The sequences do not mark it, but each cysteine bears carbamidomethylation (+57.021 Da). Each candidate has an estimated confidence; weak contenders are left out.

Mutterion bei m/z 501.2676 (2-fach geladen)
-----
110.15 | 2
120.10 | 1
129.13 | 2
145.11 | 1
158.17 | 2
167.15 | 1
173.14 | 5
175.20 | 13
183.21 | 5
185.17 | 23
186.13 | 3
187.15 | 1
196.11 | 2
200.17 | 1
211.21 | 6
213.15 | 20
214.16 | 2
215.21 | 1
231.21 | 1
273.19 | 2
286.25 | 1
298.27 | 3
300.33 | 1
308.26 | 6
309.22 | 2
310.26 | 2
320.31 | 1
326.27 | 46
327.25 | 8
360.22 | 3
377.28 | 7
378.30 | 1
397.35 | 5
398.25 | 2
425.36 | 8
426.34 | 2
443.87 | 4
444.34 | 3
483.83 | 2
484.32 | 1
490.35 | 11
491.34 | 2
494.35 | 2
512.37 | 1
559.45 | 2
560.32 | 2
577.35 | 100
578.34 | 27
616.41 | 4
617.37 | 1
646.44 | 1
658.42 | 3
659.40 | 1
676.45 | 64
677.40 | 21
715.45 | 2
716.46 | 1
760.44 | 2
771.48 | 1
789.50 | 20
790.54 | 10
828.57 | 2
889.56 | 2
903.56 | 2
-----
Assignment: DPLVSISDR
P(correct): 99%
Also possible: -
Mods: none
Formula: C42H72N12O16
Intensity explained: 83%
Measured neutral mass: 1000.521 Da
What each peak is:
- y(1)+, 175.20
- a(2)+, 185.17
- b(2)-NH3+, 196.11
- b(2)+, 213.15
- a(3)+, 298.27
- b(3)-H2O+, 308.26
- b(3)+, 326.27
- y(3)-NH3+, 360.22
- y(3)+, 377.28
- y(3)+ isotope, 378.30
- a(4)+, 397.35
- b(4)+, 425.36
- b(4)+ isotope, 426.34
- y(8)++, 443.87
- y(4)+, 490.35
- y(4)+ isotope, 491.34
- b(5)-H2O+, 494.35
- y(5)-H2O+, 559.45
- y(5)+, 577.35
- y(5)+ isotope, 578.34
- y(6)-H2O+, 658.42
- y(6)+, 676.45
- y(6)+ isotope, 677.40
- y(7)+, 789.50
- y(7)+ isotope, 790.54

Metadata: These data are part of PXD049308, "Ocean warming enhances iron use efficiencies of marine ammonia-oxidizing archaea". Sample organism: Nitrosopumilus maritimus SCM1. The peptides result from digestion with trypsin. The mass spectrometer was Orbitrap Fusion. Low-resolution MS/MS; allow 0.5 m/z on fragment masses.